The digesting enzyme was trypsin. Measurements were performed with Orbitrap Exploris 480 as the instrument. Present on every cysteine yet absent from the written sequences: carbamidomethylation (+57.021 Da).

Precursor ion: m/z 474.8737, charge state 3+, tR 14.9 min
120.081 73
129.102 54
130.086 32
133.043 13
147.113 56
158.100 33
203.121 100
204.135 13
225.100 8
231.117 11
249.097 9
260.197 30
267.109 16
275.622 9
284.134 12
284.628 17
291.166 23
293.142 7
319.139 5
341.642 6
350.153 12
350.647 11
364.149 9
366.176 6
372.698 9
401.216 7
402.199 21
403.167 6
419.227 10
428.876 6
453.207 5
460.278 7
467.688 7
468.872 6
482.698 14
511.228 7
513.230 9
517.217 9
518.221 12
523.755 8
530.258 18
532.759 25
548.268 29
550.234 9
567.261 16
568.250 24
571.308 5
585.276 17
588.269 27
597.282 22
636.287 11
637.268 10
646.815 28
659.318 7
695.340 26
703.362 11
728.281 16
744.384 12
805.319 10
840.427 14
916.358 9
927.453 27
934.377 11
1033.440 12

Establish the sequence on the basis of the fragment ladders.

Taking the precursor at m/z 474.8737 with its charge of 3+, we get a neutral mass of 1421.599 Da.

Take water plus a proton (19.018) as the start and read the y series from the C-terminus:
y1 147.113: +128.095 = K
y2 204.135: +57.022 = G
y3 291.166: +87.031 = S
y4 419.227: +128.061 = Q
y5 548.268: +129.041 = E
y6 695.340: +147.072 = F
Between the last y ion and the whole peptide (MH+): 727.27 = an unread stretch

b ladder from the N-terminus, baseline proton = 1.007:
b? 511.228: +510.221 = an unread stretch
b? 568.250: +57.022 = G
b? 728.281: +160.031 = C(+57.02)

Reading, N- to C-terminus: [510.221]GCFEQSGK (unresolved stretches are given as masses).

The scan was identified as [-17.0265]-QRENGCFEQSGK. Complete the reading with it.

The gap of 510.221 is [-17.0265]-QREN, calculated 510.219.
Whole peptide: calculated 1421.599 Da, measured 1421.599.

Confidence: 0.99
Assignments:
120.081	imm F
129.102	y(1)-H2O
130.086	y(1)-NH3
133.043	imm C(cam)
147.113	y(1)
204.135	y(2)
275.622	b(5)-H2O^2+
284.628	b(5)^2+
291.166	y(3)
401.216	y(4)-H2O
402.199	y(4)-NH3
419.227	y(4)
468.872	precursor-H2O^3+
511.228	b(4)
530.258	y(5)-H2O
548.268	y(5)
550.234	b(5)-H2O
568.250	b(5)
695.340	y(6)
728.281	b(6)
Further peaks fit a co-eluting peptide: MVEHSHDQAEIK (3+), giving b(2) 231.117, y(2) 260.197, y(4) 460.278, y(6) 703.362, y(7) 840.427, y(8) 927.453